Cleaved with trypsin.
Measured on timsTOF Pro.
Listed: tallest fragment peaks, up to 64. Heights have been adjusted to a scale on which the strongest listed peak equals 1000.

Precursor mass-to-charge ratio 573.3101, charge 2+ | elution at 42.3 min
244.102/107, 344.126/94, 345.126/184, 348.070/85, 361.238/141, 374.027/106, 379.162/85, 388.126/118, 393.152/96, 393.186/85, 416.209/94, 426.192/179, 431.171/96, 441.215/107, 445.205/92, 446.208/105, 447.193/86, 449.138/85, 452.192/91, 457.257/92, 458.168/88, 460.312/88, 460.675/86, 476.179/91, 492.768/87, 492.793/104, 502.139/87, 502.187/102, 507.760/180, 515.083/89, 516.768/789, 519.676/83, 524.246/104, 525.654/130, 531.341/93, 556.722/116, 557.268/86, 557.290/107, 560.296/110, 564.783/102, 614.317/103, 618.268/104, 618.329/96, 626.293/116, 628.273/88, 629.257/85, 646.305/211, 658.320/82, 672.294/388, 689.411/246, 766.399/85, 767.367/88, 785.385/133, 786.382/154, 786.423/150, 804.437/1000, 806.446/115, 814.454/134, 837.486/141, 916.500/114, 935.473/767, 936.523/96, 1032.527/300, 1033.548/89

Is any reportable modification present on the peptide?
No, none.

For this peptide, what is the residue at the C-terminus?
It is lysine (K).

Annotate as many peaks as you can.
344.126 [internal PMD], 361.238 [y3], 460.312 [y4], 502.187 [internal PMDGT], 507.760 [y10-H2O 2+], 516.768 [y10 2+], 531.341 [y5], 689.411 [y7], 767.367 [b8-H2O], 785.385 [b8], 786.423 [y8-H2O], 804.437 [y8], 935.473 [y9], 1032.527 [y10]

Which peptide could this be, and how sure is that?
#1 IPMDGTAVITK [secure]

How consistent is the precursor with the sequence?
A theoretical m/z of 573.3154 puts the error at -9.2 ppm.

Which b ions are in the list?
b8.

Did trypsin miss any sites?
No missed cleavages.

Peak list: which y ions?
y3, y4, y5, y7, y8, y9 and y10.